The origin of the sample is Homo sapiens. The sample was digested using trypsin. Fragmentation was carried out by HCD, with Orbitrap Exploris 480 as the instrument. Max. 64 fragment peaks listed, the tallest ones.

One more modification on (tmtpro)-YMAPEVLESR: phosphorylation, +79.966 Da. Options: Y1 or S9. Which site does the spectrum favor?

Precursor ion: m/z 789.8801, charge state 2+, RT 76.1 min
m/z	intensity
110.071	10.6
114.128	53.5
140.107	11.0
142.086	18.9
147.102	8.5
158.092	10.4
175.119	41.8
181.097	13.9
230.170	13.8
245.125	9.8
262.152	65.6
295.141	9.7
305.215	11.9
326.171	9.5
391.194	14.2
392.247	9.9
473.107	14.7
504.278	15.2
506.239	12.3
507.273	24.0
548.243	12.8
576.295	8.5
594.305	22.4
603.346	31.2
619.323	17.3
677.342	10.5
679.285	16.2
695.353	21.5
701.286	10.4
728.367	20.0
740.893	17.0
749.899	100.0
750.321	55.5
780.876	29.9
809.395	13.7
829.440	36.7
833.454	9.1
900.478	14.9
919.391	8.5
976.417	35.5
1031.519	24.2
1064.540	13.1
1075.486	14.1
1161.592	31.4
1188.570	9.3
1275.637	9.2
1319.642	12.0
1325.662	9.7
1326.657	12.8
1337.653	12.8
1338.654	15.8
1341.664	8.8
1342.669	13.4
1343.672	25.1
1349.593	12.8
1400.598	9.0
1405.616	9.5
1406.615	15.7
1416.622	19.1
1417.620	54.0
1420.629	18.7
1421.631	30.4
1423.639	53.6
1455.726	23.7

The modification lies on Y1, hence (tmtpro)-Y(ph)MAPEVLESR. Checked against y2+ at 262.152, b3+ at 750.321 and y7+ at 829.440: Y1 fits, no fit for S9.

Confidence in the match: 99%
Ions assigned: 262.152 y2+ | 750.321 b3+ | 175.119 y1+ | 829.440 y7+ | 976.417 b5+ | 603.346 y5+ | 780.876 p-H2O++ | 1031.519 y9+ | 740.893 p-H3PO4++ | 679.285 b2+ | 504.278 y4+ | 900.478 y8+ | 391.194 y3+ | 1075.486 b6+ | 548.243 b1+ | 305.215 cleaved tag | 158.092 y1-NH3+ | 245.125 y2-NH3+ | 326.171 internal PEV | 1188.570 b7+